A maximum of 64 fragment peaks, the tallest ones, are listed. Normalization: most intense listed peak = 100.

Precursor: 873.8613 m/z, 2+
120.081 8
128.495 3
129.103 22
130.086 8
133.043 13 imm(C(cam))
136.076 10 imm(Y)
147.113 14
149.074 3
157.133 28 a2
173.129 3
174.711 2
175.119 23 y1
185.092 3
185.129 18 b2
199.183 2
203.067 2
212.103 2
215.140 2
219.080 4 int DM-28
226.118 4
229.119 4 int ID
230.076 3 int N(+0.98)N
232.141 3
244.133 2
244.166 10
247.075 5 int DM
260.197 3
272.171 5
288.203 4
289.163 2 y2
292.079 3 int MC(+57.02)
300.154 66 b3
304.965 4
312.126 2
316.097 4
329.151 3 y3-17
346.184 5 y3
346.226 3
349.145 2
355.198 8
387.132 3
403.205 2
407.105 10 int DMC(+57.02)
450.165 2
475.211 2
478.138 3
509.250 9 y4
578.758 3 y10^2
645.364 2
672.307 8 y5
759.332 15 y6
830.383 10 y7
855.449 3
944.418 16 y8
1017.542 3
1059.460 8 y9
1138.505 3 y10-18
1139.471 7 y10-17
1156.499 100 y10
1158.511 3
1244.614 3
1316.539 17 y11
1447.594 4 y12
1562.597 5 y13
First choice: AIDMC(+57.02)PN(+0.98)NASYYGNR 95%
Calculated mass: 1745.7138 Da
Error: -3.3 ppm
Bond coverage: 13 of 14
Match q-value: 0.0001
Organism: Mus musculus
Neutral mass: 1745.708 Da

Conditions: The origin of the sample is Mus musculus. Sample details: material: male germ cells; time: round spermatids; fraction: fraction 1. The proteins were cleaved with trypsin. Recorded with HCD fragmentation (instrument: Q Exactive HF).